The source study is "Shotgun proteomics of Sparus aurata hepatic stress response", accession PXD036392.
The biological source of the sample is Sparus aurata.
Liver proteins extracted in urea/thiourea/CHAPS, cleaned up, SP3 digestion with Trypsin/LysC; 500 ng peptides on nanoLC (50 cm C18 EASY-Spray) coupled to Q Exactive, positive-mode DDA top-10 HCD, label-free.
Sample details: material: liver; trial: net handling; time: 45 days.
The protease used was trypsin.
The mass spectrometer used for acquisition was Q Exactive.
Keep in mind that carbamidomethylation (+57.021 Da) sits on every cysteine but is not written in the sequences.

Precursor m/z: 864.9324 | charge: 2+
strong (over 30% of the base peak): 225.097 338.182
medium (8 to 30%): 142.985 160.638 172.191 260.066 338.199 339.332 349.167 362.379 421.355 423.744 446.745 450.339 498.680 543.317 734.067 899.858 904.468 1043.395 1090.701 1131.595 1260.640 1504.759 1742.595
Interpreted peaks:
m/z 349.167: y3
m/z 904.468: y9
m/z 1131.595: y11
m/z 1260.640: y12
m/z 1504.759: y14
m/z 225.097: b2
m/z 338.182: b3
Possible identities: {"SHLMEVQLNGGTISDK": "90%"}
Modified residues: none; Explained intensity: 51%; Bond coverage: 6 of 15; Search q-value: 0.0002; Protein's organism: Sparus aurata; Measured neutral mass: 1727.850 Da; Order not fixed by the main ion series: S1-H2, V6-Q7, L8-I13, S14-K16